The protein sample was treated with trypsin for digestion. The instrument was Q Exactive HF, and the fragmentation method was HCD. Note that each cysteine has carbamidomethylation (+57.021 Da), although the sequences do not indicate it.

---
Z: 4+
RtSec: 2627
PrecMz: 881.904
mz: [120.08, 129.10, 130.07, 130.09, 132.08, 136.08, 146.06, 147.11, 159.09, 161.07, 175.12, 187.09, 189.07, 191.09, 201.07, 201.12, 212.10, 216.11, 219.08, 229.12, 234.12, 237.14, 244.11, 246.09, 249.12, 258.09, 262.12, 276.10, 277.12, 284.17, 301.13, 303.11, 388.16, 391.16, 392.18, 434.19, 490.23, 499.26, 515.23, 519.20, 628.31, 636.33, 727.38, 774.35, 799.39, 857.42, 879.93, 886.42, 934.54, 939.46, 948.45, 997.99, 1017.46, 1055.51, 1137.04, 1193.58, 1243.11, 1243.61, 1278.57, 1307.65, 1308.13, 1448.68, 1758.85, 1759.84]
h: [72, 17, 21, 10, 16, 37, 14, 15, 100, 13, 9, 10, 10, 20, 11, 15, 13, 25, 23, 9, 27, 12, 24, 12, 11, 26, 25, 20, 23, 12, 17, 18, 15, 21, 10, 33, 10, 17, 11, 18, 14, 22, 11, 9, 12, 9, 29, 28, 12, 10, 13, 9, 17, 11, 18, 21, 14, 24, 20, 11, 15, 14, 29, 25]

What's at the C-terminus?
Lysine, symbol K.

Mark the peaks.
imm. F = 120.08, y1-H2O = 129.10, y1-NH3 = 130.09, imm. Y = 136.08, y1 = 147.11, imm. W = 159.09, internal GM-CO = 161.07, internal GM = 189.07, a2 = 191.09, b2-H2O = 201.07, internal EV-CO = 201.12, internal PN = 212.10, internal GW-CO = 216.11, b2 = 219.08, internal EV = 229.12, internal NF-CO = 234.12, internal VH = 237.14, internal GW = 244.11, internal MN = 246.09, internal FE-CO = 249.12, b3-H2O = 258.09, internal NF = 262.12, b3 = 276.10, internal FE = 277.12, y2 = 284.17, internal YH = 301.13, internal GMN = 303.11, internal SYH = 388.16, internal NFE = 391.16, internal LYD = 392.18, internal NFEV = 490.23, y4 = 499.26, internal YDVH = 515.23, b5 = 519.20, y5 = 636.33, y6 = 799.39, y16++ = 879.93, y7 = 886.42, y17-H2O++ = 939.46, y17++ = 948.45, y18++ = 997.99, y8 = 1017.46, y19++ = 1055.51, y20++ = 1137.04, y21++ = 1193.58, y22++ = 1243.11, y22++ M+1 = 1243.61, y11 = 1278.57, y13 = 1448.68, y16 = 1758.85

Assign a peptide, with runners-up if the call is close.
MSGWGMNFEVLYDVHPNVGLGGFMSYHTNHK
Estimated confidence: 0.99